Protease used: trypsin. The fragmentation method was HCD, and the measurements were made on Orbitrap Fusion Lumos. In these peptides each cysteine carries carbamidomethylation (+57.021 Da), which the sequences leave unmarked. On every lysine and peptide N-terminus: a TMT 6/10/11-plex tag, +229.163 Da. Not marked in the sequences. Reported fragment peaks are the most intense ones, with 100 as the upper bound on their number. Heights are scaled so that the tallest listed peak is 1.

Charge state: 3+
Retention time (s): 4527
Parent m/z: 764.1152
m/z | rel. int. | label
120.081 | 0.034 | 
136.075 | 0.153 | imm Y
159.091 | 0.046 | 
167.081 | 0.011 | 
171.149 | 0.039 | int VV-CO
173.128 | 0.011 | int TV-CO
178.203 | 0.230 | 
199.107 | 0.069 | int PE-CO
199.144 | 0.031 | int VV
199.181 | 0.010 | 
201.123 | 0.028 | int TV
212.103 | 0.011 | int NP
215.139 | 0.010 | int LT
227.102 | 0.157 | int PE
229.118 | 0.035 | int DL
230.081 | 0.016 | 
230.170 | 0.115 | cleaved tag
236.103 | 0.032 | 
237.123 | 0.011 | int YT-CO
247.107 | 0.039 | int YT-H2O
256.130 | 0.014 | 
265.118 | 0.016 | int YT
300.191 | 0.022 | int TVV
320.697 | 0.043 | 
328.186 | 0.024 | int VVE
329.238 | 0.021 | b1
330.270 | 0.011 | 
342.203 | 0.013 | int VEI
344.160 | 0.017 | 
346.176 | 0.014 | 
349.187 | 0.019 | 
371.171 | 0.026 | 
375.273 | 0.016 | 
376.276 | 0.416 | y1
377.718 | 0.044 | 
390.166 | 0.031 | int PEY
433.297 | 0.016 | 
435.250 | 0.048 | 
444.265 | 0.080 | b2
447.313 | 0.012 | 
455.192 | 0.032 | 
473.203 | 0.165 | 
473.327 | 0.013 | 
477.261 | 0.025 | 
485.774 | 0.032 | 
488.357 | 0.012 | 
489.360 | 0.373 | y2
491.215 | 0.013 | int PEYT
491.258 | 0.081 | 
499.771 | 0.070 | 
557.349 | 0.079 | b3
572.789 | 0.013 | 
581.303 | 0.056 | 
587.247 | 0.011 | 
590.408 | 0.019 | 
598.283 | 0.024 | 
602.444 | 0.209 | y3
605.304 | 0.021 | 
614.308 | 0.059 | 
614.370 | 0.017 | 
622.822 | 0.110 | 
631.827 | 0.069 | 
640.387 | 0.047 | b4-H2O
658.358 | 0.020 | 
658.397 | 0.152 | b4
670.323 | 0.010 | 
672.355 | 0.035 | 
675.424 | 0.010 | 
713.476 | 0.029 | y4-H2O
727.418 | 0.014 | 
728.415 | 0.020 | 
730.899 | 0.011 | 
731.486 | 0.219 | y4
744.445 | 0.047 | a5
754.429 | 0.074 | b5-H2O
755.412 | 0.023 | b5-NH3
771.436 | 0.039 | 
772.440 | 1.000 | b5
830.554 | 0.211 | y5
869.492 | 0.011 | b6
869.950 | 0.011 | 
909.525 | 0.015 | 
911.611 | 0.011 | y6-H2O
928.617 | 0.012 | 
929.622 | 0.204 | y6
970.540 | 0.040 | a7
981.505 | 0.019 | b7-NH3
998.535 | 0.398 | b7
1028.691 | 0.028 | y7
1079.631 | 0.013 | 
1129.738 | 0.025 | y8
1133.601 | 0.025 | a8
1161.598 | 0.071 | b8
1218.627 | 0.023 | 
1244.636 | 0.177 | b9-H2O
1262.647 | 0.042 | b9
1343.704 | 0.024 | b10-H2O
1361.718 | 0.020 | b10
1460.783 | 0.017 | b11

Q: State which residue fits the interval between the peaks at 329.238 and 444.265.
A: Here the gap is 115.027, a match for aspartate (D) with its residue mass of 115.027.

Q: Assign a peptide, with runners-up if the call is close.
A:
1. VDLTNPEYTVVVEIIK	high, 99%

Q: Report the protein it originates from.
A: THUMP domain-containing protein 1 (Thumpd1, Q99J36), residues 230 to 245.

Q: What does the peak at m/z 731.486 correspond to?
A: That's y4 at m/z 731.486, in other words the last 4 residues (EIIK), charge 1+.

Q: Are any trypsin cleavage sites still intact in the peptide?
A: No.